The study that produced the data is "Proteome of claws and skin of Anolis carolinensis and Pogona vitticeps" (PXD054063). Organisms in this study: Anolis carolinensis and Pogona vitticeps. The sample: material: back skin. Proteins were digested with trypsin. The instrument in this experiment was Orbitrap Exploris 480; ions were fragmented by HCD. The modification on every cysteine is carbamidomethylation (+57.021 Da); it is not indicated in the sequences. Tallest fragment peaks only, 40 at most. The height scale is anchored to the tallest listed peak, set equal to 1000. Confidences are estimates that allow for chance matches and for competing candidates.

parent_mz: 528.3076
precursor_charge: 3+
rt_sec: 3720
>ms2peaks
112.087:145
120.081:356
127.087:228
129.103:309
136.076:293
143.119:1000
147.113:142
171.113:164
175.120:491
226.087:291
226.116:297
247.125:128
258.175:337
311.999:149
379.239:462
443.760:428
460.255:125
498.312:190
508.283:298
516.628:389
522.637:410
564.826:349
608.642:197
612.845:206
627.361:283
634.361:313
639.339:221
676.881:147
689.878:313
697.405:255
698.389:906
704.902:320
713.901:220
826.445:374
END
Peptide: GLQRIEELERLAR, 99%
Precursor mass error: +3.7 ppm
Share of listed intensity explained: 65%
Bond coverage: 8 of 12
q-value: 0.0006
Species: Pogona vitticeps
Neutral mass: 1581.901 Da
Peak assignments: 112.087 [Imm-R-17], 143.119 [a2], 171.113 [b2], 175.120 [y1], 258.175 [y4^2+], 379.239 [y6^2+], 443.760 [y7^2+], 498.312 [y4-17], 508.283 [y8^2+], 522.637 [p-17^3+], 564.826 [y9^2+], 612.845 [b10^2+], 627.361 [y5-17], 634.361 [y10-17^2+], 697.405 [b6], 698.389 [y11-17^2+], 704.902 [b12^2+], 826.445 [b7]